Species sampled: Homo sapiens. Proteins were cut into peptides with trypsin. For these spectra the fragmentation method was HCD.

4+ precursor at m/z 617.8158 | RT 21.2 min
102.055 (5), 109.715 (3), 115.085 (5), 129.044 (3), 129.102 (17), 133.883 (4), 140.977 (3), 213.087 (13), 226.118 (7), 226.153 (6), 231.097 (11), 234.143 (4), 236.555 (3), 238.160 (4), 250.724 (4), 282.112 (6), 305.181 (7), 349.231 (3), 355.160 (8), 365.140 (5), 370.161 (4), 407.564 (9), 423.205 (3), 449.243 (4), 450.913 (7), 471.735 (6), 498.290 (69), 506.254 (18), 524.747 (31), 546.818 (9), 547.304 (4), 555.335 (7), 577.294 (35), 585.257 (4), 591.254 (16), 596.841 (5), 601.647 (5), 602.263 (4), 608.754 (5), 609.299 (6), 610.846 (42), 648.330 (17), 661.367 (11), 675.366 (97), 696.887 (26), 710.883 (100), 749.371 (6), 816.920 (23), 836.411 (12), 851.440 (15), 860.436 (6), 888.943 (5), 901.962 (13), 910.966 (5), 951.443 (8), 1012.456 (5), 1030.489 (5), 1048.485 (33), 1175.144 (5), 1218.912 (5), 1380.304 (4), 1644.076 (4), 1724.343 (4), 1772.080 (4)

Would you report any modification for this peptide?
Modifications to report: none.

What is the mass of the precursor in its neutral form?
First m/z − 1.00728, then × 4: 2467.234 Da.

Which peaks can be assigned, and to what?
234.143 y2
305.181 y3
506.254 y6
577.294 y7
648.330 y8
749.371 y9
836.411 y10
951.443 y11
1048.485 y12
524.747 y12^2
498.290 b9^2
546.818 b10^2
610.846 b11^2
407.564 b11^3
675.366 b12^2
710.883 b13^2
816.920 b15^2
860.436 b16^2
910.966 b17^2
129.102 y1-18
1030.489 y12-18
851.440 b16-18^2
901.962 b17-18^2
213.087 int PD
226.118 int PQ
355.160 int EPQ
102.055 immonium E

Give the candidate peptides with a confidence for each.
1. KRSRVAPAEPQEAPDSTAAGGSASK (high)

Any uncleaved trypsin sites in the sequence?
The enzyme failed to cut after K1, R2 and R4, giving a count of 3.

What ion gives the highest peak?
Assignment for m/z 710.883: b13^2, i.e. the first 13 residues (KRSRVAPAEPQEA), charge 2+.